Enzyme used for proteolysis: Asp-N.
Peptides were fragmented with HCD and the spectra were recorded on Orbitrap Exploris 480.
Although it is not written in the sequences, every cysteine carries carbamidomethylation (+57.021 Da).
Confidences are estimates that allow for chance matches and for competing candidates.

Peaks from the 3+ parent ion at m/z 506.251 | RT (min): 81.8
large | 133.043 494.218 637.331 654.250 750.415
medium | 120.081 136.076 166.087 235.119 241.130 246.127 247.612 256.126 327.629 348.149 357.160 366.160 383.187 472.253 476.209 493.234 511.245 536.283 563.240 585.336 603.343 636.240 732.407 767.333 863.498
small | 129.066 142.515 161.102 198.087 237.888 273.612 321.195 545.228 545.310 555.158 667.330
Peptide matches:
* HPMQCILTRVDF: 0.99
Mods: only the fixed ones; Monoisotopic mass: 1515.7326 Da; Matched intensity: 76%; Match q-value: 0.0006; Specificity: one end was not made by the enzyme; Order not shown by the fragments: H1-P2, R9-D11
Labelled peaks:
  120.081 immonium F
  133.043 immonium C(cam)
  166.087 y(1)
  235.119 b(2)
  247.612 b(4)^2+
  327.629 b(5)^2+
  348.149 b(3)-H2O
  357.160 internal-PMQ
  366.160 b(3)
  472.253 internal-TRVD
  476.209 b(4)-H2O
  494.218 b(4)
  536.283 y(4)
  636.240 b(5)-H2O
  637.331 y(5)
  654.250 b(5)
  667.330 b(11)-H2O^2+
  732.407 y(6)-H2O
  750.415 y(6)
  767.333 b(6)
  863.498 y(7)